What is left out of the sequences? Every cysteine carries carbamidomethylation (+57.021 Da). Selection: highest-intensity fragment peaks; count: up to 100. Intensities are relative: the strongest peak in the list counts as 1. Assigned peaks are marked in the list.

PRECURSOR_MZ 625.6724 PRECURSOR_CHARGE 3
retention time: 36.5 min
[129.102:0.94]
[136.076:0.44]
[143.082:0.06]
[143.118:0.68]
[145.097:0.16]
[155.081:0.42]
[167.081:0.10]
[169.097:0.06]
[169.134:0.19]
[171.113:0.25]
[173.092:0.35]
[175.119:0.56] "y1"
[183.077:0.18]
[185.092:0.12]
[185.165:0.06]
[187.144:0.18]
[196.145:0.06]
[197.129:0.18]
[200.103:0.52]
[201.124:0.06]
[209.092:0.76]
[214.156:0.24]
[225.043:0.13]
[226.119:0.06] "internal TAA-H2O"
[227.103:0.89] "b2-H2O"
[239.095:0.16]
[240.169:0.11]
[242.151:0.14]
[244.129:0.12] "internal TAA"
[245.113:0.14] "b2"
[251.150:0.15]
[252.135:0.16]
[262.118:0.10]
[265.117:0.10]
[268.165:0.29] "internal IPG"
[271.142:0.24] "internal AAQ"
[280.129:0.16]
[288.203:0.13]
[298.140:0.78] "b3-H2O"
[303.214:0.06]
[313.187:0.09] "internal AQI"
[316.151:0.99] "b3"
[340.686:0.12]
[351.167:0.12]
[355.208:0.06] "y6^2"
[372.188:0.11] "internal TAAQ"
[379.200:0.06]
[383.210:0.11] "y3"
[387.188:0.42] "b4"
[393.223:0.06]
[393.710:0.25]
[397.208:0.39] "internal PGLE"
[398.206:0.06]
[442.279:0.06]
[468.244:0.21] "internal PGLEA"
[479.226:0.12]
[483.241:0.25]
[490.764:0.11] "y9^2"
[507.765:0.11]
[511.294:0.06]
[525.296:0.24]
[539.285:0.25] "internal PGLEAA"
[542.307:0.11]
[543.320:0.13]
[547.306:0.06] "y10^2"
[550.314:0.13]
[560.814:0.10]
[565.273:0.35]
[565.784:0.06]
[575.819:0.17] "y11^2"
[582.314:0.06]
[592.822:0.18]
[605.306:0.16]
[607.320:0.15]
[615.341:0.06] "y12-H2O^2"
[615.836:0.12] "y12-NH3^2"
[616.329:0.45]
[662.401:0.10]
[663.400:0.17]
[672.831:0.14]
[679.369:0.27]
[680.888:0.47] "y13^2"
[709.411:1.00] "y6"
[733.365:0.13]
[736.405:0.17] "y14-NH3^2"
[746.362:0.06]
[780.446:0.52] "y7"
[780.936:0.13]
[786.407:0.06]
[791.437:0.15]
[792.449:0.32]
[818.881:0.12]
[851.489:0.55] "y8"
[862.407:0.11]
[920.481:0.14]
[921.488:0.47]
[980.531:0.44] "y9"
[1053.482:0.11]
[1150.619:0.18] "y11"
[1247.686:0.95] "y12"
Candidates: {"[+42.0106]-TTAAQIPGLEAAPTKHAR": "99%"}
Molecular formula: C81H135N25O26; Mass error: -3.0 ppm; From protein: Phosphoenolpyruvate carboxykinase [GTP] (pckG, Q0RCJ7); Residues: 2-19; Species: Frankia alni; Measured neutral mass: 1873.995 Da

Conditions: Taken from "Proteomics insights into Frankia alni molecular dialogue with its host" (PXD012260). This sample is of Frankia alni ACN14a origin. Recorded for this sample: strain: ACN14a. enzyme=trypsin. MS instrument: Q Exactive.